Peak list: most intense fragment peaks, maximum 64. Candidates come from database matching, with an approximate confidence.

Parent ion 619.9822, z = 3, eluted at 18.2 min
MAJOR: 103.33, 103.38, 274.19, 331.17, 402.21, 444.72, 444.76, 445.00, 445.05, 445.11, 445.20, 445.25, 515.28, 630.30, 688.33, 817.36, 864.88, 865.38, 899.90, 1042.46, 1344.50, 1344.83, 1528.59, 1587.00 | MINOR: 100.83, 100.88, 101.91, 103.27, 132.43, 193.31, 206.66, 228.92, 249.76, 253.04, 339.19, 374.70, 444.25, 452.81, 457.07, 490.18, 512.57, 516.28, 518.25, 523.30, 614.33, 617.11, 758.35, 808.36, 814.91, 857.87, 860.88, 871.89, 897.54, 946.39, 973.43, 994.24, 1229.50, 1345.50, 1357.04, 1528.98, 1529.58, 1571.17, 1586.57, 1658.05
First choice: QKDEVAERQQDLAEAK
How sure: 99%
Other candidates: none
Modifications: none
Elemental formula: C76H128N24O30
Matched intensity: 29%
Bonds covered: 12 of 15
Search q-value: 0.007
Protein's organism: Escherichia coli
Explained peaks: 274.19 c2, 331.17 z3, 402.21 z4, 515.28 z5, 518.25 c4, 630.30 z6, 688.33 c6, 758.35 z7, 817.36 c7, 857.87 z15^2+, 864.88 c15^2+, 973.43 c8, 1042.46 z9, 1229.50 c10, 1344.50 c11

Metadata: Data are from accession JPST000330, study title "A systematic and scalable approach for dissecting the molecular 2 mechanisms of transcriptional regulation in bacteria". The sample comes from Escherichia coli. The proteins were cleaved with trypsin. Acquisition details: instrument LTQ Orbitrap Elite, fragmentation ETD. Fragments were measured at unit resolution, so match them within 0.5 m/z.